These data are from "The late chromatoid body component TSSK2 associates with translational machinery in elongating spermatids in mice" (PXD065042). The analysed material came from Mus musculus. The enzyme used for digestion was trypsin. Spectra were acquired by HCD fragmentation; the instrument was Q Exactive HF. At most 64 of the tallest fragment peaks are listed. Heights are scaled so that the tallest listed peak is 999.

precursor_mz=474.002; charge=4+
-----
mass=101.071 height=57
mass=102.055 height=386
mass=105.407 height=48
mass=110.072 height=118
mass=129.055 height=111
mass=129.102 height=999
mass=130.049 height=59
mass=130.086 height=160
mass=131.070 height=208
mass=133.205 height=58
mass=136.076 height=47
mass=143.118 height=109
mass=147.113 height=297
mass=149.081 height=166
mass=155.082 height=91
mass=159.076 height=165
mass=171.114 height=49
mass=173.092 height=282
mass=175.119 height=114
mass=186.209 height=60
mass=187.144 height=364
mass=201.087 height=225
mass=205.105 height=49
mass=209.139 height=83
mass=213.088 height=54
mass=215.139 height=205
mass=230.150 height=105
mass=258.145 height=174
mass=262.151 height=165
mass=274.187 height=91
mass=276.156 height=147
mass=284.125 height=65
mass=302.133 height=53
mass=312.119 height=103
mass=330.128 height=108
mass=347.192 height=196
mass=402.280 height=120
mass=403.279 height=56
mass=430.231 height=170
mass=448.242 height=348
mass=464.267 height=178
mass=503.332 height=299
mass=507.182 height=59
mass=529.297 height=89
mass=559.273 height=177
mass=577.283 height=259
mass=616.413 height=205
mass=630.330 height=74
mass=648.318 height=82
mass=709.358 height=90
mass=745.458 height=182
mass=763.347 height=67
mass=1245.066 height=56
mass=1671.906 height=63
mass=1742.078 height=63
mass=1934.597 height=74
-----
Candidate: TLKGETTTKAVDAETAEK (confidence 99%)
Modified residues: none
Formula: C79H137N21O32
From protein: Immunoglobulin G-binding protein G (spg, P06654)
Protein positions: 307-324
Neutral mass: 1891.979 Da
Ions assigned:
immonium E	102.055
y(1)-H2O	129.102
y(1)-NH3	130.086
y(1)	147.113
a(2)	187.144
b(2)	215.139
y(2)-H2O	258.145
y(2)	276.156
internal AET-H2O	284.125
internal AET	302.133
y(3)	347.192
y(4)-H2O	430.231
y(4)	448.242
b(5)	529.297
y(5)-H2O	559.273
y(5)	577.283
y(6)	648.318
y(7)	763.347
Likely interfering peptide: EAELTKVR [z=2] - y(1) 175.119, b(2) 201.087, y(2) 274.187, b(3) 330.128, y(3) 402.280, y(4) 503.332, y(5) 616.413, y(6) 745.458